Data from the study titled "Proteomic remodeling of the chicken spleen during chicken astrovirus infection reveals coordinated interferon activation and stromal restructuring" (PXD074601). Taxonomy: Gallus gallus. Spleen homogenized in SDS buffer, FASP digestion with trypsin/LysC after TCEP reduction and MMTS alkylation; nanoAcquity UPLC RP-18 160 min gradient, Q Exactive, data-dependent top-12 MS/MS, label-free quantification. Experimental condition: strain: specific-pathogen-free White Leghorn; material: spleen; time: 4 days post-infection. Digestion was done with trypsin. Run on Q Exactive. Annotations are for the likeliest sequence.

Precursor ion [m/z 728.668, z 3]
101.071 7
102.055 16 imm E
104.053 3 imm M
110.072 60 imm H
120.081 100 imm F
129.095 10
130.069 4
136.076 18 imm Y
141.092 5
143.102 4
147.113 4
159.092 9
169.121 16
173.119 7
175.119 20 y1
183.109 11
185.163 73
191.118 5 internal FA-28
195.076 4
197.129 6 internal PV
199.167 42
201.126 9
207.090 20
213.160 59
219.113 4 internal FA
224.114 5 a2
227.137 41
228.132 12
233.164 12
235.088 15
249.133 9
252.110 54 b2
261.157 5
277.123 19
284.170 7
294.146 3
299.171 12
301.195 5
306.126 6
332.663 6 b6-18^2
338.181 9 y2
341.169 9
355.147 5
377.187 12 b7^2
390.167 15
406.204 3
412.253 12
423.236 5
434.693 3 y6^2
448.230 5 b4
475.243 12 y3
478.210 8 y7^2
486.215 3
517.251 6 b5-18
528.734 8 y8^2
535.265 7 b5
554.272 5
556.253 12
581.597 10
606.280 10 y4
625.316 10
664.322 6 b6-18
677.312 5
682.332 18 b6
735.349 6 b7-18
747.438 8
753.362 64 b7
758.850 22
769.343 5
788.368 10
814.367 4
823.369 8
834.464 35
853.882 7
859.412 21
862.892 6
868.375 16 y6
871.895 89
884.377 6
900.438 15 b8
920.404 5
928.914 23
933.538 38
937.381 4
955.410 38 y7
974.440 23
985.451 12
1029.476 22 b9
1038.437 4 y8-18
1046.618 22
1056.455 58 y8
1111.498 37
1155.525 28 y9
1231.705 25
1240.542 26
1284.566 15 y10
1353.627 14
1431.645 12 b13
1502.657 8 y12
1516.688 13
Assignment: HNPVSFAFEVTSDFMHYR [confident]
Modifications: none | Molecular formula: C100H138N26O28S | Cleavages seen: 15 of 17 | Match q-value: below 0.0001 | Observed mass: 2182.982 Da